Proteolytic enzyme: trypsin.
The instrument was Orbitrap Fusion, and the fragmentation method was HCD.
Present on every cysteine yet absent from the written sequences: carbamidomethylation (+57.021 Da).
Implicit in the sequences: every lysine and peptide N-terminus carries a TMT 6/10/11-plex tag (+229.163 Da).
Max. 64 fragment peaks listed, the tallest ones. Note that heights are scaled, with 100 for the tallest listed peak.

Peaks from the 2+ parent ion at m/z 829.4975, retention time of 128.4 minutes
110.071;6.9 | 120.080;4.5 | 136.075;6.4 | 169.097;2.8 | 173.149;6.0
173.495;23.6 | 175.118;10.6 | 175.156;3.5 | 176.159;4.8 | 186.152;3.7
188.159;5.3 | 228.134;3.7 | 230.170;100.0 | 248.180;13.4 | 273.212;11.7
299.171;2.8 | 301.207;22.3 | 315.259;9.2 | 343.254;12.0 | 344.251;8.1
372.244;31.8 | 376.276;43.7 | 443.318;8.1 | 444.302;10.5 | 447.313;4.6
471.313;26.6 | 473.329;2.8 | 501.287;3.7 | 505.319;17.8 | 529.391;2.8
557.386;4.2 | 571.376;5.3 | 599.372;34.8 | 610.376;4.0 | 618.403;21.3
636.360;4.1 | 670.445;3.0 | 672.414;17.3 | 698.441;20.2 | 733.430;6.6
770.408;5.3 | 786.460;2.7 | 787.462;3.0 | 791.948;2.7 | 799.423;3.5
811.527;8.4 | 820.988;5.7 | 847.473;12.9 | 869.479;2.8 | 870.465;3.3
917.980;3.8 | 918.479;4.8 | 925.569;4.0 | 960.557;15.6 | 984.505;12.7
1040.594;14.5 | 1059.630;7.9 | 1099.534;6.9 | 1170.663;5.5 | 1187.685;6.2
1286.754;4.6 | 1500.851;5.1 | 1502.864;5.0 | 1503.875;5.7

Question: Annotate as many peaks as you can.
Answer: 376.276 y1 +K, 505.319 y2 +E, 618.403 y3 +I, 733.430 y4 +D, 847.473 y5 +N, 960.557 y6 +L, 1059.630 y7 +V, 1187.685 y8 +Q, 1286.754 y9 +V, 301.207 b1 +A, 372.244 b2 +A, 471.313 b3 +V, 599.372 b4 +Q, 698.441 b5 +V, 811.527 b6 +L, 925.569 b7 +N, 1040.594 b8 +D, 1170.663 y8-NH3, 273.212 a1, 344.251 a2, 443.318 a3, 571.376 a4, 670.445 a5, 820.988 parent-NH3 2+, 228.134 internal VQ, 299.171 internal AVQ, 230.170 tag ion

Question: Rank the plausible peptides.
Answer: AAVQVLNDIEK
Posterior probability: 99%